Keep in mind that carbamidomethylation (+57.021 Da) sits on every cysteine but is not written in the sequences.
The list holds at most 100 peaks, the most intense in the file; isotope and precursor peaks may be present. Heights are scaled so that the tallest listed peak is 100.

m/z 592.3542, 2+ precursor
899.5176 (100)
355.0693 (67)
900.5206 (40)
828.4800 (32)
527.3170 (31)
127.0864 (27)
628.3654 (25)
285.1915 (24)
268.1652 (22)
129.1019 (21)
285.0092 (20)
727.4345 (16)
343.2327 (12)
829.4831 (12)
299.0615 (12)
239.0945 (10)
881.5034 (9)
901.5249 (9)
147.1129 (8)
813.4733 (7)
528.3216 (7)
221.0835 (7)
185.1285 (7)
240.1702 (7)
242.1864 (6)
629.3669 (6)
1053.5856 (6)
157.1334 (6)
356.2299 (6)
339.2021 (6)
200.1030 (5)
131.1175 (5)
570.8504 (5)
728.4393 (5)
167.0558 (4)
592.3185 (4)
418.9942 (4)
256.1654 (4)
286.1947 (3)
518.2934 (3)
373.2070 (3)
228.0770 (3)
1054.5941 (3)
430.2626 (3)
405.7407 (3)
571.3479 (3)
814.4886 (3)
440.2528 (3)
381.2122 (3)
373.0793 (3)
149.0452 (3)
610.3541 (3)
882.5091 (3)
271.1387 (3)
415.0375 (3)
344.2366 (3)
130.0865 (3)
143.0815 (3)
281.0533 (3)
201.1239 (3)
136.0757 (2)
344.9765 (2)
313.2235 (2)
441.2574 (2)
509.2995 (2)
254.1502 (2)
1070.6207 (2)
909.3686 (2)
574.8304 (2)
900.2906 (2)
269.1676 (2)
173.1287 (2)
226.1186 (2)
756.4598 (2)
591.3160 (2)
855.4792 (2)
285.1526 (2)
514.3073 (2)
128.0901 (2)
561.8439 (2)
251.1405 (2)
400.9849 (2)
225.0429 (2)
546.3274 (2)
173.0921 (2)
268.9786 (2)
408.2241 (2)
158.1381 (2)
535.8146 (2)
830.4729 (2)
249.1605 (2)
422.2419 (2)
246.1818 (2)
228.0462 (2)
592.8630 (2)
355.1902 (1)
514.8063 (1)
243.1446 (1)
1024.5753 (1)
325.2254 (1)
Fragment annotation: y1 = 147.1129, y2 = 246.1818, y3 = 343.2327, y4 = 430.2626, y5 = 527.3170, y6 = 628.3654, y7 = 727.4345, y8 = 828.4800, y9 = 899.5176, y10 = 1070.6207, y10^2 = 535.8146, b2 = 285.1915, b3 = 356.2299, y1-H2O = 129.1019, y1-NH3 = 130.0865, y3-H2O = 325.2254, y6-H2O = 610.3541, y8-H2O^2 = 405.7407, y9-H2O = 881.5034, y10-NH3 = 1053.5856, b2-NH3 = 268.1652, b3-NH3 = 339.2021, b4-NH3 = 440.2528, internal AT = 173.0921, internal TV-CO = 173.1287, internal TV = 201.1239, internal K[Carbamyl]A = 243.1446, internal ATVT = 373.2070, internal PSPV = 381.2122, b2-NH3+i = 269.1676, b2+i = 286.1947, y3+i = 344.2366, y5+i = 528.3216, y6+i = 629.3669, y7+i = 728.4393, y8+i = 829.4831, y9-H2O+i = 882.5091, y9+i = 900.5206, y9+2i = 901.5249, y10-NH3+i = 1054.5941
Top hit: LK[Carbamyl]ATVTPSPVK (prob. 0.90)
Modified residues: carbamylation on K2; Error: -2.8 ppm; Matched intensity: 60%; Backbone bonds with an ion: 10 of 10; Protein: Nuclear ubiquitous casein and cyclin-dependent kinase substrate 1 (NUCKS1, Q9H1E3); Protein positions: 174-184; Protein's organism: Homo sapiens; Residues whose order the peaks leave open: none

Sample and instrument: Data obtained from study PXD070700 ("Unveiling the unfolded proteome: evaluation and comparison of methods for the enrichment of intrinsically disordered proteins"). The sample originates from Homo sapiens. Conditions of this sample: strain: MDA-MB-231; material: cells; health: breast adenocarcinoma; medium: DMEM with 10% fetal bovine serum; extract: perchloric acid extraction (5%). Peptides were produced with trypsin as the protease. Acquisition details: instrument Orbitrap Exploris 240, fragmentation HCD.